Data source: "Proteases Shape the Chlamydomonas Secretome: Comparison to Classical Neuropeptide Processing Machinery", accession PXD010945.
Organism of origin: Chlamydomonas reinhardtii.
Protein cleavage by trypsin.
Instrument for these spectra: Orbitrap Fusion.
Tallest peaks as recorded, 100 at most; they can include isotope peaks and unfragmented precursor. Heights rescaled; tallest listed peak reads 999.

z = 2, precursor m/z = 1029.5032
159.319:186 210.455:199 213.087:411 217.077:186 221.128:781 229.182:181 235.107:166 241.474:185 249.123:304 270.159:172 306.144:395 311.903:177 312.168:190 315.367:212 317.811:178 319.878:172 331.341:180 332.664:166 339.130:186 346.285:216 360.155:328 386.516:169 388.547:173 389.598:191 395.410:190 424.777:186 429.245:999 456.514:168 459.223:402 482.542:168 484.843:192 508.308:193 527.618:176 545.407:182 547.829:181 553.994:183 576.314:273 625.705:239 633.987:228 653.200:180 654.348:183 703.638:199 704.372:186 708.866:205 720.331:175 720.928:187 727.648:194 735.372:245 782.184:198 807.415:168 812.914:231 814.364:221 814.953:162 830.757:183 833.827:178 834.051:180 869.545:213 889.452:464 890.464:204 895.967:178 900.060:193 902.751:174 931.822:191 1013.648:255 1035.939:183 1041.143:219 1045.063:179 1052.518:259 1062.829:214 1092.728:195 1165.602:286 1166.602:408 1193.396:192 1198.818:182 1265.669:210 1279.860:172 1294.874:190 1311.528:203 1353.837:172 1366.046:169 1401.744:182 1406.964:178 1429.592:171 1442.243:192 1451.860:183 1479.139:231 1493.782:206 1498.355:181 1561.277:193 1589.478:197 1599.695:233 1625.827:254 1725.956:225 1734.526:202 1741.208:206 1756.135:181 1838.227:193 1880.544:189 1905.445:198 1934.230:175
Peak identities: 429.245 (y4), 576.314 (y5), 704.372 (y7), 889.452 (y9), 1052.518 (y10), 1165.602 (y11), 249.123 (b2), 306.144 (b3), 221.128 (a2), 1166.602 (y11 isotope)
Rank 1: TFGEPDFVIYNAGAFPANK
Reliability: 90%
Modified residues: none
Molecular formula: C97H136N22O28
Explained intensity: 20%
Backbone bonds with an ion: 8 of 18
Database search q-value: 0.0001
Protein's organism: Chlamydomonas reinhardtii
Observed mass: 2056.992 Da
Order not fixed by the main ion series: T1-F2, E4-V8, N11-A12, G13-A14, P16-K19